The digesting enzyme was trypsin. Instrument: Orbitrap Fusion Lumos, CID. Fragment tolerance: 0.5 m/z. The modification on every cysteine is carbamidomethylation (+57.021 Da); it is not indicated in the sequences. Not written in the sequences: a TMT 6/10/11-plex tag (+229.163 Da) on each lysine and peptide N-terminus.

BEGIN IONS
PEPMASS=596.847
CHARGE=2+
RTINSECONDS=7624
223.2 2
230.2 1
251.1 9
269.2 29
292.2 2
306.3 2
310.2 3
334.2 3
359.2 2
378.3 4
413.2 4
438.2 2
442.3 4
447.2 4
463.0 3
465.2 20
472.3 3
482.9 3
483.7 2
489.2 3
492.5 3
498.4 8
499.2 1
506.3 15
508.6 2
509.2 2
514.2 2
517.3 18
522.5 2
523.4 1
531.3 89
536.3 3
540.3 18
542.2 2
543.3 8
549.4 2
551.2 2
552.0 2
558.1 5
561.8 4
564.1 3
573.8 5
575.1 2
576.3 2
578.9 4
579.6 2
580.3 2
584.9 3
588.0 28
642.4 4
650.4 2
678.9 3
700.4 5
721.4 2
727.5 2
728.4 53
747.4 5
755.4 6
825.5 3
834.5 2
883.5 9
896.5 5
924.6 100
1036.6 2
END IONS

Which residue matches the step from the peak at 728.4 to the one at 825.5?
The gap amounts to 97.1; the matching residue is proline (P) at residue mass 97.1.

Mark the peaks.
y2-H2O = 251.1 | y2 = 269.2 | b1 = 359.2 | y4 = 465.2 | b2 = 472.3 | b8++ = 531.3 | b3 = 543.3 | parent-H2O++ = 588.0 | y6 = 650.4 | a5 = 700.4 | b5 = 728.4 | b6 = 825.5 | y8 = 834.5 | a7 = 896.5 | b7 = 924.6

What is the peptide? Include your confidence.
ELAGQPVHL
ID confidence: 0.99

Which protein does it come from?
Calpain-1 catalytic subunit (Capn1, P97571), residues 451 to 459.

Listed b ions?
b1, b2, b3, b5, b6, b7 and b8.